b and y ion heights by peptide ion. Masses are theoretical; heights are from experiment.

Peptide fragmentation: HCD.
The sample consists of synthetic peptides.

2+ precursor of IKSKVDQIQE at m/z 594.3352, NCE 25
mz 148.060 intensity 22.4 <y1>
mz 242.186 intensity 21.2 <b2>
mz 276.119 intensity 39.2 <y2>
mz 389.203 intensity 8.3 <y3>
mz 520.809 intensity 100.0 <b9++>
mz 537.793 intensity 13.5 <y9++>
mz 671.409 intensity 26.5 <b6>
mz 799.467 intensity 23.7 <b7>
mz 912.551 intensity 73.6 <b8>
mz 946.484 intensity 81.5 <y8>
mz 1040.610 intensity 10.3 <b9>

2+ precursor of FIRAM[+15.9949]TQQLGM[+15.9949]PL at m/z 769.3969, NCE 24
mz 229.155 intensity 100.0 <y2>
mz 261.160 intensity 0.5 <b2>
mz 376.190 intensity 5.2 <y3>
mz 417.261 intensity 2.7 <b3>
mz 432.723 intensity 0.2 <b7++>
mz 433.212 intensity 3.2 <y4>
mz 496.753 intensity 2.4 <b8++>
mz 546.296 intensity 2.4 <y5>
mz 553.295 intensity 2.0 <b9++>
mz 581.805 intensity 12.6 <b10++>
mz 635.333 intensity 2.1 <b5>
mz 639.321 intensity 0.3 <y11++>
mz 655.323 intensity 15.1 <b11++>
mz 674.354 intensity 1.6 <y6>
mz 703.850 intensity 0.9 <b12++>
mz 736.381 intensity 1.3 <b6>
mz 802.413 intensity 0.4 <y7>
mz 864.440 intensity 3.4 <b7>
mz 903.460 intensity 0.5 <y8>
mz 992.498 intensity 5.3 <b8>
mz 1050.496 intensity 0.3 <y9>
mz 1105.582 intensity 8.8 <b9>
mz 1121.533 intensity 0.4 <y10>
mz 1162.604 intensity 5.0 <b10>
mz 1277.634 intensity 0.5 <y11>
mz 1309.639 intensity 39.4 <b11>

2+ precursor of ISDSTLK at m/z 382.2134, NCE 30
mz 147.113 intensity 18.1 <y1>
mz 201.123 intensity 7.2 <b2>
mz 260.197 intensity 14.0 <y2>
mz 361.245 intensity 5.4 <y3>
mz 448.277 intensity 20.2 <y4>
mz 504.230 intensity 2.9 <b5>
mz 563.304 intensity 19.4 <y5>
mz 650.336 intensity 100.0 <y6>

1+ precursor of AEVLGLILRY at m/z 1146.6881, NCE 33
mz 201.087 intensity 18.0 <b2>
mz 300.155 intensity 33.2 <b3>
mz 338.182 intensity 11.6 <y2>
mz 413.239 intensity 11.6 <b4>
mz 451.266 intensity 14.5 <y3>
mz 470.261 intensity 64.1 <b5>
mz 564.350 intensity 6.8 <y4>
mz 583.345 intensity 99.5 <b6>
mz 677.434 intensity 4.0 <y5>
mz 696.429 intensity 32.8 <b7>
mz 734.456 intensity 10.0 <y6>
mz 809.513 intensity 7.8 <b8>
mz 847.540 intensity 7.5 <y7>
mz 946.608 intensity 100.0 <y8>
mz 965.614 intensity 50.4 <b9>

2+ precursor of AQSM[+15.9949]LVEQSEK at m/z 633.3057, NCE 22
mz 147.113 intensity 6.5 <y1>
mz 200.103 intensity 83.4 <b2>
mz 276.155 intensity 3.8 <y2>
mz 287.135 intensity 10.8 <b3>
mz 363.187 intensity 14.4 <y3>
mz 434.170 intensity 8.6 <b4>
mz 490.242 intensity 1.2 <y8++>
mz 491.246 intensity 13.5 <y4>
mz 533.758 intensity 38.0 <y9++>
mz 547.254 intensity 13.5 <b5>
mz 597.787 intensity 12.5 <y10++>
mz 620.289 intensity 47.7 <y5>
mz 646.323 intensity 19.5 <b6>
mz 719.357 intensity 30.4 <y6>
mz 775.365 intensity 5.9 <b7>
mz 832.441 intensity 20.3 <y7>
mz 903.424 intensity 5.3 <b8>
mz 979.477 intensity 13.9 <y8>
mz 990.456 intensity 2.1 <b9>
mz 1066.509 intensity 100.0 <y9>
mz 1119.499 intensity 2.8 <b10>

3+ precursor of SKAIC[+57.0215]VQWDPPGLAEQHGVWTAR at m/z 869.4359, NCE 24
mz 175.119 intensity 2.8 <y1>
mz 400.255 intensity 5.0 <b4>
mz 413.720 intensity 3.1 <y7++>
mz 533.283 intensity 2.9 <y4>
mz 560.286 intensity 2.7 <b5>
mz 632.352 intensity 2.5 <y5>
mz 659.354 intensity 4.4 <b6>
mz 662.841 intensity 2.6 <y12++>
mz 689.373 intensity 4.9 <y6>
mz 711.368 intensity 6.2 <y13++>
mz 759.894 intensity 100.0 <y14++>
mz 762.387 intensity 3.3 <b14++>
mz 787.413 intensity 3.4 <b7>
mz 817.408 intensity 8.1 <y15++>
mz 826.432 intensity 7.1 <y7>
mz 974.477 intensity 7.9 <y17++>
mz 1083.533 intensity 4.7 <y9>
mz 1088.519 intensity 29.2 <b9>
mz 1104.026 intensity 7.8 <y19++>
mz 1196.087 intensity 5.7 <y21++>
mz 1518.781 intensity 5.1 <y14>

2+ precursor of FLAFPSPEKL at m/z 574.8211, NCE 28
mz 132.102 intensity 1.2 <y1>
mz 260.197 intensity 6.5 <y2>
mz 261.160 intensity 68.6 <b2>
mz 332.197 intensity 64.2 <b3>
mz 335.692 intensity 8.5 <y6++>
mz 389.239 intensity 0.8 <y3>
mz 409.226 intensity 4.5 <y7++>
mz 479.265 intensity 5.7 <b4>
mz 486.292 intensity 28.5 <y4>
mz 501.287 intensity 0.6 <y9++>
mz 509.274 intensity 0.2 <b9++>
mz 573.324 intensity 7.4 <y5>
mz 576.318 intensity 0.6 <b5>
mz 663.350 intensity 1.2 <b6>
mz 670.377 intensity 100.0 <y6>
mz 817.445 intensity 34.2 <y7>
mz 888.483 intensity 86.2 <y8>
mz 1001.567 intensity 6.4 <y9>
mz 1017.540 intensity 0.8 <b9>

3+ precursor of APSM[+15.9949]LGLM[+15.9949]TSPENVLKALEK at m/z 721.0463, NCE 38
mz 147.113 intensity 53.6 <y1>
mz 169.097 intensity 31.5 <b2>
mz 256.129 intensity 15.8 <b3>
mz 276.155 intensity 27.5 <y2>
mz 389.239 intensity 25.7 <y3>
mz 403.165 intensity 25.2 <b4>
mz 457.787 intensity 3.6 <y8++>
mz 460.277 intensity 57.4 <y4>
mz 516.249 intensity 22.8 <b5>
mz 570.835 intensity 34.7 <y10++>
mz 573.270 intensity 32.1 <b6>
mz 588.372 intensity 59.8 <y5>
mz 614.351 intensity 3.5 <y11++>
mz 686.354 intensity 100.0 <b7>
mz 701.456 intensity 57.4 <y6>
mz 800.524 intensity 18.4 <y7>
mz 833.390 intensity 21.5 <b8>
mz 914.567 intensity 37.3 <y8>
mz 1021.469 intensity 4.5 <b10>
mz 1043.609 intensity 20.0 <y9>
mz 1140.662 intensity 73.9 <y10>
mz 1227.694 intensity 13.8 <y11>
mz 1328.742 intensity 4.4 <y12>

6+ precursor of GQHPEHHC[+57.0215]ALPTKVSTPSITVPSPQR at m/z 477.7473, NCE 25
mz 175.119 intensity 12.5 <y1>
mz 186.087 intensity 4.9 <b2>
mz 200.619 intensity 32.0 <y3++>
mz 292.661 intensity 64.8 <y5++>
mz 303.178 intensity 11.7 <y2>
mz 323.146 intensity 13.8 <b3>
mz 342.195 intensity 3.0 <y6++>
mz 352.147 intensity 3.3 <b9+++>
mz 400.230 intensity 100.0 <y3>
mz 412.183 intensity 11.4 <b7++>
mz 487.262 intensity 25.4 <y4>
mz 492.199 intensity 5.0 <b8++>
mz 527.717 intensity 32.7 <b9++>
mz 584.315 intensity 89.1 <y5>
mz 594.290 intensity 27.9 <b16+++>
mz 655.651 intensity 38.3 <b18+++>
mz 683.309 intensity 9.9 <b12++>
mz 686.300 intensity 7.3 <b6>
mz 693.346 intensity 9.8 <b19+++>
mz 727.029 intensity 7.0 <b20+++>
mz 1167.511 intensity 4.4 <b10>

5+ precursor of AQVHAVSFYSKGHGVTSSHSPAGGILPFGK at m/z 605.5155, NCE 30
mz 147.113 intensity 11.4 <y1>
mz 200.103 intensity 31.2 <b2>
mz 204.134 intensity 29.1 <y2>
mz 218.619 intensity 2.8 <b4++>
mz 224.631 intensity 14.8 <y4++>
mz 299.171 intensity 3.5 <b3>
mz 351.203 intensity 18.6 <y3>
mz 436.230 intensity 13.3 <b4>
mz 448.255 intensity 100.0 <y4>
mz 478.782 intensity 23.8 <y10++>
mz 507.267 intensity 17.5 <b5>
mz 522.298 intensity 3.7 <y11++>
mz 561.340 intensity 19.1 <y5>
mz 606.336 intensity 69.8 <b6>
mz 660.994 intensity 3.8 <b19+++>
mz 677.859 intensity 5.2 <y14++>
mz 690.005 intensity 18.4 <b20+++>
mz 693.368 intensity 13.7 <b7>
mz 706.857 intensity 3.1 <b13++>
mz 722.356 intensity 7.1 <b21+++>
mz 728.383 intensity 8.0 <y15++>
mz 728.711 intensity 3.2 <y22+++>
mz 735.368 intensity 7.4 <b14++>
mz 746.035 intensity 4.0 <b22+++>
mz 784.049 intensity 21.2 <b24+++>
mz 788.466 intensity 17.6 <y8>
mz 806.745 intensity 3.8 <y24+++>
mz 821.744 intensity 4.0 <b25+++>
mz 835.426 intensity 5.4 <b16++>
mz 840.436 intensity 6.2 <b8>
mz 859.504 intensity 11.0 <y9>
mz 863.447 intensity 4.4 <y26+++>
mz 922.458 intensity 8.3 <b18++>
mz 956.556 intensity 18.3 <y10>
mz 1003.500 intensity 3.6 <b9>
mz 1034.503 intensity 6.5 <b20++>
mz 1043.588 intensity 5.0 <y11>

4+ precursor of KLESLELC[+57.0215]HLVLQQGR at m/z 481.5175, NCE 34
mz 175.119 intensity 54.9 <y1>
mz 180.603 intensity 3.0 <y3++>
mz 232.140 intensity 45.5 <y2>
mz 242.186 intensity 9.3 <b2>
mz 244.632 intensity 3.3 <y4++>
mz 301.174 intensity 3.3 <y5++>
mz 360.199 intensity 100.0 <y3>
mz 371.229 intensity 9.6 <b3>
mz 458.261 intensity 31.1 <b4>
mz 475.780 intensity 12.6 <y8++>
mz 488.258 intensity 56.0 <y4>
mz 489.270 intensity 13.1 <y12+++>
mz 555.784 intensity 91.1 <b9++>
mz 555.795 intensity 91.1 <y9++>
mz 571.345 intensity 33.0 <b5>
mz 601.342 intensity 30.1 <y5>
mz 612.326 intensity 85.0 <b10++>
mz 612.338 intensity 85.0 <y10++>
mz 661.860 intensity 40.0 <b11++>
mz 676.859 intensity 8.4 <y11++>
mz 700.410 intensity 27.0 <y6>
mz 718.403 intensity 7.4 <b12++>
mz 813.472 intensity 16.1 <b7>
mz 813.494 intensity 16.1 <y7>
mz 973.502 intensity 20.2 <b8>
mz 1110.561 intensity 8.4 <b9>